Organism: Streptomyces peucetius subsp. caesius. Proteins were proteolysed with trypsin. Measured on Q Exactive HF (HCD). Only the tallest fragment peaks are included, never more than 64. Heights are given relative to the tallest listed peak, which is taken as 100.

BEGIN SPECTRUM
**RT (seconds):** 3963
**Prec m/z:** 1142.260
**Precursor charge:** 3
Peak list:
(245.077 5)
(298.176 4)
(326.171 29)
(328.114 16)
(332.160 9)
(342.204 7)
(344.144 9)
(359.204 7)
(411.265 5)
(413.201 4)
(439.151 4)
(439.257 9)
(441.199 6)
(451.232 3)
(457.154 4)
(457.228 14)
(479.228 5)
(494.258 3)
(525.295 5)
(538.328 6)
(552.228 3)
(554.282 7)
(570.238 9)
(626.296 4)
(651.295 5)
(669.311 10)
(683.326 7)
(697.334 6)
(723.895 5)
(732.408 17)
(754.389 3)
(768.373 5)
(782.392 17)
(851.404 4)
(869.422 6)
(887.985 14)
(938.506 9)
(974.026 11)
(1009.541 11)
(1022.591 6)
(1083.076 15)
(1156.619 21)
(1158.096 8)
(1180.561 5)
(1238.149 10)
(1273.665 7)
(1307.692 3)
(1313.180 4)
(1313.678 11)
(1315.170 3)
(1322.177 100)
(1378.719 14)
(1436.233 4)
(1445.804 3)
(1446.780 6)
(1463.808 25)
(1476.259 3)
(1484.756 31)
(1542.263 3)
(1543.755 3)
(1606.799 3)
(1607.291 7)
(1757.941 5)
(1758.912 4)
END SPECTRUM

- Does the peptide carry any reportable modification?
  No modifications to list.

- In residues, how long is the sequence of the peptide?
  Number of residues: 31.

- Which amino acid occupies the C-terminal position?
  Residue: arginine (R).

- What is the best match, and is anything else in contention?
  {"LVEDPDLPAYFFAATPVDQLAELHLGSRPSR": "near certain"}

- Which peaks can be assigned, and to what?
  y24++ (1322.18), y27++ (1484.76), internal-PDL (326.17), y13 (1463.81), y21++ (1156.62), b7 (782.39), y13++ (732.41), internal-DPD (328.11), y20++ (1083.08), b4 (457.23), y25++ (1378.72), y16++ (887.99), y19++ (1009.54), y24-NH3++ (1313.68), y18++ (974.03), y22++ (1238.15), b6 (669.31), internal-VED (344.14), internal-PAY (332.16), y17++ (938.51), y3 (359.20), b5 (554.28), y23++ (1273.67), b3 (342.20), y29++ isotope (1607.29), internal-VEDP (441.20), y13-NH3 (1446.78), y9 (1022.59), internal-PAYFFA (697.33), internal-ED (245.08), y16-NH3 (1757.94), internal-PAYF (479.23), y13-NH3++ (723.90), b6-H2O (651.30), internal-EDPD (457.15), internal-PAYFF (626.30), y26++ (1436.23), internal-TPV (298.18), y24-H2O++ (1313.18), internal-TPVD (413.20), internal-AELH (451.23), y27-NH3++ (1476.26), y28++ (1542.26), internal-PDLPA (494.26), y29++ (1606.80), y13-H2O (1445.80)

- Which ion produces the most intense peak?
  m/z 1322.177 = y24++; the last 24 residues (PAYFFAATPVDQLAELHLGSRPSR), charge 2+.

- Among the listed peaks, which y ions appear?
  y3, y9, y13, y16, y17, y18, y19, y20, y21, y22, y23, y24, y25, y26, y27, y28 and y29.

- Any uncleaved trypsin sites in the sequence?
  None present.

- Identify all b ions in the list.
  b3, b4, b5, b6 and b7.